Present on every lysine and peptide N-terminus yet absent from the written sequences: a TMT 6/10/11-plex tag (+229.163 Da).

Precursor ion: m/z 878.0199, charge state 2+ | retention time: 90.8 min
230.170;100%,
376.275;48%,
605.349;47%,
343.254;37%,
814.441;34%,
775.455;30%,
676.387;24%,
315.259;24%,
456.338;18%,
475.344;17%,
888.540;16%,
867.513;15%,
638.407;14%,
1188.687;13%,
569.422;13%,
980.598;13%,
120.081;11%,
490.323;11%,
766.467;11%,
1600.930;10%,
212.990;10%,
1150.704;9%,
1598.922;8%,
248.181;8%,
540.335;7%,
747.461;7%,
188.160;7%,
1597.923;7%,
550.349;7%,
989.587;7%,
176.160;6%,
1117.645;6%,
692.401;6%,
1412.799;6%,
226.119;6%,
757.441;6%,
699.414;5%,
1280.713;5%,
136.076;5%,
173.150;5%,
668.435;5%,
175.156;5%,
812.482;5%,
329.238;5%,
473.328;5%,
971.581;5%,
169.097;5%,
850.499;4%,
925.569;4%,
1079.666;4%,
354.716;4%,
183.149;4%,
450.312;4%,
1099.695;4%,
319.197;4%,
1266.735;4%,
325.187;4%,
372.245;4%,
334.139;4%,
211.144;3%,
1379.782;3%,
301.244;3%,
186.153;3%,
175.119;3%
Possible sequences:
- LFDAVLTQYVK, 0.99
Molecular formula: C78[13C]8H137N15[15N]2O21
Monoisotopic mass: 1754.0384 Da
Mass error: -7.5 ppm
Matched intensity: 67%
Cleavages seen: 10 of 10
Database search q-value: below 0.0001
Protein's organism: Equus caballus
Precursor neutral mass: 1754.025 Da
Order not fixed by the main ion series: none
Peak assignments: 376.275 (y1), 475.344 (y2), 638.407 (y3), 766.467 (y4), 867.513 (y5), 980.598 (y6), 1079.666 (y7), 540.335 (y7++), 1150.704 (y8), 1412.799 (y10), 343.254 (b1), 490.323 (b2), 605.349 (b3), 676.387 (b4), 775.455 (b5), 888.540 (b6), 989.587 (b7), 1117.645 (b8), 1280.713 (b9), 1379.782 (b10), 757.441 (b5-H2O), 971.581 (b7-H2O), 315.259 (a1), 747.461 (a5), 334.139 (int FDA), 120.081 (imm. F), 136.076 (imm. Y), 230.170 (tag ion)

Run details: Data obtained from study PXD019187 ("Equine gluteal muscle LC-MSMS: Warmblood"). This sample is of Equus caballus origin. Enzyme used for proteolysis: trypsin. Acquisition instrument: Q Exactive HF.